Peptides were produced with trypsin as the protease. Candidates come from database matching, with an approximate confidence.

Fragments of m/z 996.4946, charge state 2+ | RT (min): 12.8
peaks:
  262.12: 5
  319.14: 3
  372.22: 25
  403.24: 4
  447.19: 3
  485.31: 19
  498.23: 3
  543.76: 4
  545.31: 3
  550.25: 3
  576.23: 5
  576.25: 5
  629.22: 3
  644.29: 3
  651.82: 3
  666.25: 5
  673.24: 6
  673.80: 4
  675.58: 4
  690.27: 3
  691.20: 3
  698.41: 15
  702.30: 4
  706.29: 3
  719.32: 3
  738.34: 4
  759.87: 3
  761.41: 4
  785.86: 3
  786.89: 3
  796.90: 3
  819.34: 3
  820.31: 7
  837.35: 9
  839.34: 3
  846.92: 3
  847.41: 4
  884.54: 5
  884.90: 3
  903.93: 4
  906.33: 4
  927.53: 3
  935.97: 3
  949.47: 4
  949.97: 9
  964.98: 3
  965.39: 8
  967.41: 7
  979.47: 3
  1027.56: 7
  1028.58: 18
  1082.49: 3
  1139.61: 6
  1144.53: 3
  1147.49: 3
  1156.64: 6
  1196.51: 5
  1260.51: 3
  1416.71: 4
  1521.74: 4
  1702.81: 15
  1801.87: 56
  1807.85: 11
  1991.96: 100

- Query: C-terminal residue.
  Lysine (K).

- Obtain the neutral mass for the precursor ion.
  Multiplying (m/z − 1.00728) by 2 gives a neutral mass of 1990.975 Da.

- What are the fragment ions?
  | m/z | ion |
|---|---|
| 372.22 | y4 |
| 485.31 | y5 |
| 698.41 | y7 |
| 1027.56 | y10 |
| 846.92 | y15++ |
| 1807.85 | y16 |
| 447.19 | b4 |
| 576.23 | b5 |
| 690.27 | b6 |
| 837.35 | b7 |
| 965.39 | b8 |
| 673.24 | b6-NH3 |
| 819.34 | b7-H2O |
| 820.31 | b7-NH3 |
| 1991.96 | p |

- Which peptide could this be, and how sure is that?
  * ALDM(+15.99)ENFQTEVNVLPGAK, probability 0.99

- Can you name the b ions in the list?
  b4, b5, b6, b7 and b8.

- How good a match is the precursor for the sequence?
  Error +3.8 ppm vs. calculated m/z 996.4908.